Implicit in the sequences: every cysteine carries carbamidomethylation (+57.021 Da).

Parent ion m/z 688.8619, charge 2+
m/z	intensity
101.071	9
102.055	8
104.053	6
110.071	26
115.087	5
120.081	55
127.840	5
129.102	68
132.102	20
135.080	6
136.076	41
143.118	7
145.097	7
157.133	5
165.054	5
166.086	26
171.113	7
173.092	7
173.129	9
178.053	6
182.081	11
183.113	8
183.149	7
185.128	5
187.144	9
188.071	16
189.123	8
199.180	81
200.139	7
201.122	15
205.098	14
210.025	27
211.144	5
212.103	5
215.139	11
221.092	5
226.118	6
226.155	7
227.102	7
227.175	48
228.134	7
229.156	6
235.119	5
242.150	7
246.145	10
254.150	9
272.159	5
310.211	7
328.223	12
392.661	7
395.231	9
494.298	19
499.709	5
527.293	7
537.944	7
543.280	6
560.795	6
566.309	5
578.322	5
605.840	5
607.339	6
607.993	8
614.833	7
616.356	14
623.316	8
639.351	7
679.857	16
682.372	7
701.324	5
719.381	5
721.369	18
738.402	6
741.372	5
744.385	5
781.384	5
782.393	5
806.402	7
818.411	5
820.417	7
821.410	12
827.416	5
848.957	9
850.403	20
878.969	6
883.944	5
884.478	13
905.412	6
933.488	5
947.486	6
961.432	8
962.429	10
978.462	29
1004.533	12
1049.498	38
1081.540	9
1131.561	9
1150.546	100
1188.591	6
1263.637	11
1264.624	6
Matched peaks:
mz,ion
1150.546,y11
199.180,a2
120.081,Imm-F
227.175,b2
1049.498,y10
978.462,y9
132.102,y1
850.403,y8
721.369,y7
679.857,p-H2O^2+
205.098,int GF
328.223,b3
215.139,int LT
1263.637,y12
246.145,y3
962.429,y9-NH3 isotope
101.071,Imm-Q
187.144,int LT-CO
961.432,y9-NH3
189.123,y2
102.055,Imm-E
623.316,b12^2+
171.113,y2-H2O
228.134,y3-H2O
310.211,b3-H2O
173.092,int TA
145.097,int TA-CO
1188.591,b11
Call: ILTAQERDGFGGL, probability 0.99
Molecular formula: C60H97N17O20; Calculated monoisotopic mass: 1375.7096 Da; Precursor mass error: -0.2 ppm; Share of listed intensity explained: 46%; Bonds covered: 9 of 12; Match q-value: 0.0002; Protein: Far upstream element-binding protein 3 (FUBP3, Q96I24); Observed mass: 1375.709 Da; Order taken from the database: R7-F10

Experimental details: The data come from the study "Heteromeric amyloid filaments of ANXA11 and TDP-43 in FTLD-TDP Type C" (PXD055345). Species: Homo sapiens. Sample conditions: material: prefrontal cortex, sarkosyl-insoluble filament extract; clinical group: FTLD-TDP type C; extract: sarkosyl-insoluble, chymotrypsin digest; fraction: 4. Proteolytic enzyme: chymotrypsin. Data were collected with HCD fragmentation on Q Exactive Plus.